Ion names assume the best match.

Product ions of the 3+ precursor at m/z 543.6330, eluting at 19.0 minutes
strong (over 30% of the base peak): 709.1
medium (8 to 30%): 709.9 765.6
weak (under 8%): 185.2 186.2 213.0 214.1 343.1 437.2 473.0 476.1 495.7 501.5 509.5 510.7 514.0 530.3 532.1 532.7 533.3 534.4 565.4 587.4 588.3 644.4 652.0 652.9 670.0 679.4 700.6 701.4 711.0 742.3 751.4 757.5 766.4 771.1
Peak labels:
- y(9)++, 587.4
- y(10)++, 652.0
- y(11)++, 709.1
- y(12)++, 765.6
- y(12)+++, 510.7
- b(2)+, 213.0
- b(8)++, 476.1
- a(2)+, 185.2
Putative peptide: VLNERPLQNQYVR (firm)
PTMs: none
Intensity explained: 65%
Bond coverage: 5 of 12
Protein: Uncharacterized protein (Tb10.6k15.3290, Q38AM5)
Taxon: Trypanosoma brucei

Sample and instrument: This one is from Trypanosoma brucei brucei TREU927. Recorded for this sample: strain: TREU927; material: affinity-purified mitoribosomal small subunit assembly intermediate. Peptides were produced with trypsin as the protease. Which instrument? LTQ Orbitrap Elite. Fragments were measured at unit resolution, so match them within 0.5 m/z.